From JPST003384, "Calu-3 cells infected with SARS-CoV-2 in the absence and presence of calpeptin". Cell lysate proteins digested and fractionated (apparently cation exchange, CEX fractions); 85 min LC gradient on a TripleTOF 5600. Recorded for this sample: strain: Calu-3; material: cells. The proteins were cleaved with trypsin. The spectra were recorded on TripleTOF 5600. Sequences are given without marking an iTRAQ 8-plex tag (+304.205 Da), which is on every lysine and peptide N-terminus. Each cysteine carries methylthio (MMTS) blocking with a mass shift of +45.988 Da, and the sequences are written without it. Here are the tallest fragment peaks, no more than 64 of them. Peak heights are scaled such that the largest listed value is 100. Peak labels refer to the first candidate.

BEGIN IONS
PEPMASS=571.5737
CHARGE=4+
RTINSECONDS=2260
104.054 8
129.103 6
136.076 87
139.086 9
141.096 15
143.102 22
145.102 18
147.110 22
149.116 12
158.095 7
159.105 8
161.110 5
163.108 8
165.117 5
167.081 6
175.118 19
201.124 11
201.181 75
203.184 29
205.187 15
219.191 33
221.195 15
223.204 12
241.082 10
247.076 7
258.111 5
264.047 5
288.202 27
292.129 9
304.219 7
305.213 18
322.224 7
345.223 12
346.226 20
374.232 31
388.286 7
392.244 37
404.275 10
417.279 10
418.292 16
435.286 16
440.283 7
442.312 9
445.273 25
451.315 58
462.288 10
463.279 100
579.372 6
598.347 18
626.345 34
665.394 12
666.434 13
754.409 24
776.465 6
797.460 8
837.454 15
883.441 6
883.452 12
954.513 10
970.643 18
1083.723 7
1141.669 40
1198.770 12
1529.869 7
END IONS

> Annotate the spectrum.
451.315 (y1), 442.312 (y2 2+), 970.643 (y3), 1083.723 (y4), 1198.770 (y5), 665.394 (y6 2+), 1529.869 (y8), 392.244 (b1), 463.279 (b2), 626.345 (b3), 754.409 (b4), 883.441 (b5), 445.273 (b2-H2O), 435.286 (a2), 598.347 (a3), 201.124 (int. IS), 247.076 (int. MD), 292.129 (int. YQ), 104.054 (imm M), 136.076 (imm Y), 305.213 (cleaved tag)

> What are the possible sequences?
{"SAYQEAMDISKK": "99%"}

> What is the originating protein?
14-3-3 protein sigma (SFN, P31947), residues 149 to 160.